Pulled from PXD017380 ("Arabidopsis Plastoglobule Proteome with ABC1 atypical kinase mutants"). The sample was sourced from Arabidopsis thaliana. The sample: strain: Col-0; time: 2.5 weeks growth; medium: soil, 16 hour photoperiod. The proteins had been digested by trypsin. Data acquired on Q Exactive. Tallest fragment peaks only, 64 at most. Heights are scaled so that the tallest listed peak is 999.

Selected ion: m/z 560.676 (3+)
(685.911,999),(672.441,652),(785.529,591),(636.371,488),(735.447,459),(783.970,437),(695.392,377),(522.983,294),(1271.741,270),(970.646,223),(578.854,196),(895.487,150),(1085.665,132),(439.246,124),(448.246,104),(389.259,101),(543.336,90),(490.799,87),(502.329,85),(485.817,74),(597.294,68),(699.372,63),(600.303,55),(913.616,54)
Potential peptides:
  LPVVDADGKLIGILTR (prob. 0.99)
PTMs: none; Elemental formula: C76H134N20O22
Peak assignments:
502.33,y4
672.44,y6
785.53,y7
913.62,y8
970.65,y9
485.82,y9^2
1085.67,y10
543.34,y10^2
578.85,y11^2
1271.74,y12
636.37,y12^2
685.91,y13^2
735.45,y14^2
783.97,y15^2
522.98,y15^3
895.49,b9
448.25,b9^2
439.25,b9-H2O^2